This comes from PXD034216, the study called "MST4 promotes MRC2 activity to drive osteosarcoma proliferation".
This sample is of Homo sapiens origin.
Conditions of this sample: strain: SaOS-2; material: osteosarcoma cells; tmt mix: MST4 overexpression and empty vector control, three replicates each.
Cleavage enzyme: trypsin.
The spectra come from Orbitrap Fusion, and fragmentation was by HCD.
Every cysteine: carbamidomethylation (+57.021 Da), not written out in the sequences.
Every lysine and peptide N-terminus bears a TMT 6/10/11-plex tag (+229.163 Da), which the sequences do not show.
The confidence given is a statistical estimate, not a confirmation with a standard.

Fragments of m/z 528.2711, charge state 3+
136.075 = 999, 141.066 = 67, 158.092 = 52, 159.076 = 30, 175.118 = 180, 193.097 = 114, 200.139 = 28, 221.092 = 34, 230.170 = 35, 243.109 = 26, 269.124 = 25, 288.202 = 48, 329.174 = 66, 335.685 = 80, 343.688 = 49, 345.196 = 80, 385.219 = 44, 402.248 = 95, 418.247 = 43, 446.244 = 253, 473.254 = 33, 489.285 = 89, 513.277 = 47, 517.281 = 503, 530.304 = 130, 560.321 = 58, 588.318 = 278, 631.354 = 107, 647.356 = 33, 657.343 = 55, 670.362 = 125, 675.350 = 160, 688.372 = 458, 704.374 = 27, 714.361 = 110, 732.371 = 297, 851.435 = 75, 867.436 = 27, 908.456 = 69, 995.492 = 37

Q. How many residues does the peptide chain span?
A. Residue count: 13.

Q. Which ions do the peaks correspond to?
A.
* 136.075 = immonium Y
* 141.066 = int AS-H2O
* 158.092 = y(1)-NH3
* 159.076 = int AS
* 175.118 = y(1)
* 193.097 = int GY-CO
* 221.092 = int GY
* 230.170 = tag ion
* 243.109 = int QN
* 288.202 = y(2)
* 335.685 = y(6)-H2O 2+
* 345.196 = b(1)
* 385.219 = y(3)-NH3
* 402.248 = y(3)
* 418.247 = a(2)
* 446.244 = b(2)
* 489.285 = a(3)
* 513.277 = y(4)-NH3
* 517.281 = b(3)
* 530.304 = y(4)
* 560.321 = a(4)
* 588.318 = b(4)
* 631.354 = y(5)
* 647.356 = a(5)
* 657.343 = b(5)-H2O
* 670.362 = y(6)-H2O
* 675.350 = b(5)
* 688.372 = y(6)
* 704.374 = a(6)
* 714.361 = b(6)-H2O
* 732.371 = b(6)
* 851.435 = y(7)
* 908.456 = y(8)
* 995.492 = y(9)

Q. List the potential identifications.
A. DTAASGYGTQNIR [0.99]

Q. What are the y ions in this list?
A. y1, y2, y3, y4, y5, y6, y7, y8 and y9.

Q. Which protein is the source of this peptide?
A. Nitric oxide synthase-interacting protein (NOSIP, Q9Y314), residues 22 to 34.